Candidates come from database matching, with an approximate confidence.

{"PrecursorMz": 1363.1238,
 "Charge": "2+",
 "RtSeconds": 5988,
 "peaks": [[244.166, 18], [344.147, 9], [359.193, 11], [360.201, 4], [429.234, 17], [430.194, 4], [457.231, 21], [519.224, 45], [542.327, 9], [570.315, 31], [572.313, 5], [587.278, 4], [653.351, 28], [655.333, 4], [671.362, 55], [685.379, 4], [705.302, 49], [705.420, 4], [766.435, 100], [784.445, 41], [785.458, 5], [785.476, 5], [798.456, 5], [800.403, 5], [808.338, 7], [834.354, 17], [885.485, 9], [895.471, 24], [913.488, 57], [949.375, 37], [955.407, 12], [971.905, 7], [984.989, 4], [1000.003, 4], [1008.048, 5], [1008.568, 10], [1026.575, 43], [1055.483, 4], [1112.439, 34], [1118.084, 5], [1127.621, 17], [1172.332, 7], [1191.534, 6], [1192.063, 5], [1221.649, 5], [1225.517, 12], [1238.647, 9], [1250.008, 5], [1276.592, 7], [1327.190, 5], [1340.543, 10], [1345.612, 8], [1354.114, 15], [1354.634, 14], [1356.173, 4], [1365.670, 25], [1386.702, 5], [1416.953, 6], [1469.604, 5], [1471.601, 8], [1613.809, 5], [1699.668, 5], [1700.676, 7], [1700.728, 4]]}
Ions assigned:
244.166	y2
344.147	b3
359.193	y3
429.234	a4
457.231	b4
519.224	y4
570.315	b5
653.351	b6-H2O
671.362	b6
705.302	y5
766.435	b7-H2O
784.445	b7
834.354	y6
895.471	b8-H2O
913.488	b8
949.375	y7
1008.568	b9-H2O
1026.575	b9
1112.439	y8
1127.621	b10
1225.517	y9
1238.647	b11-H2O
1340.543	y10
1354.114	prec-H2O^2
1469.604	y11
1613.809	b14
1699.668	y13
1700.676	y13 13C
Leading candidate: DIDLLTIEITEEDLYDEWC[+57.0215]DPK
Certainty: confident, 99%
Next best: none found
PTMs: carbamidomethylation on C19
Molecular formula: C120H181N25O45S
Calculated mass: 2724.2364 Da
Precursor error: -1.2 ppm
From protein: Serine racemase (XAT740_LOCUS29759, A0A815FEU9)
Measured neutral mass: 2724.233 Da
Residues the ladder does not order: D1-D3, P21-K22

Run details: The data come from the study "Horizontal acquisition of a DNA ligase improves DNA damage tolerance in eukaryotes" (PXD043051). Sample: Adineta vaga. Sample details: material: whole animal soluble protein extract. Proteolytic enzyme: trypsin. MS used: timsTOF Pro.